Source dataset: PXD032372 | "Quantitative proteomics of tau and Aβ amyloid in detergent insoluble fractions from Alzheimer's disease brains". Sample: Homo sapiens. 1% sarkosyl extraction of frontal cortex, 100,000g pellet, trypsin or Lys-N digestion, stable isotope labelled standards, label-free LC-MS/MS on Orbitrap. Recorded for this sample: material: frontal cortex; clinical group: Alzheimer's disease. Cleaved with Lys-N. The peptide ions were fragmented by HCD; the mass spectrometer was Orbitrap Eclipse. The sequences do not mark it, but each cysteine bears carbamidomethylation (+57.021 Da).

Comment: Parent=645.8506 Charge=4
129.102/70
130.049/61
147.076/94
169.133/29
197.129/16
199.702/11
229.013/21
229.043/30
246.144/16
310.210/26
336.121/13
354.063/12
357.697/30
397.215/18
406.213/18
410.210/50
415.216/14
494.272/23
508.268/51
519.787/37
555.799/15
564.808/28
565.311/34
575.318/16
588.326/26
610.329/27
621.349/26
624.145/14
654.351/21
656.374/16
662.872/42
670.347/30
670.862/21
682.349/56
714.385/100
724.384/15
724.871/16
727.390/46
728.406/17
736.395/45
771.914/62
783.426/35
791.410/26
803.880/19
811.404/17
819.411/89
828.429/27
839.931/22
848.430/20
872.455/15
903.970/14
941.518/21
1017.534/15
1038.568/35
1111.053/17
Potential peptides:
1) RVAPEEHPVLLTEAPLNPKANRE - 0.90
PTMs: none
Chemical formula: C113H186N34O35
Monoisotopic mass: 2579.3820 Da
Mass error: -3.4 ppm
Explained intensity: 64%
Cleavages seen: 10 of 22
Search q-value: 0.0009
Precursor neutral mass: 2579.373 Da
Peptide ends: one end was not made by the enzyme
Order not fixed by the main ion series: R1-E6, P8-V9, T12-E13, P18-E23
Matched peaks: y1-H2O at 130.05, int. PV-CO at 169.13, int. PV at 197.13, int. PVL at 310.21, y6²⁺ at 357.70, b7²⁺ at 410.21, int. LTEA at 415.22, b9²⁺ at 508.27, y9²⁺ at 519.79, b10-H2O²⁺ at 555.80, b10²⁺ at 564.81, b10²⁺ isotope at 565.31, b11²⁺ at 621.35, a6 at 654.35, b12-H2O²⁺ at 662.87, y12²⁺ at 670.35, b6 at 682.35, y6 at 714.39, b13-H2O²⁺ at 727.39, b13²⁺ at 736.40, b14²⁺ at 771.91, y14²⁺ at 783.43, a7 at 791.41, y7-NH3 at 811.40, b7 at 819.41, y7 at 828.43, y8 at 941.52, y9 at 1038.57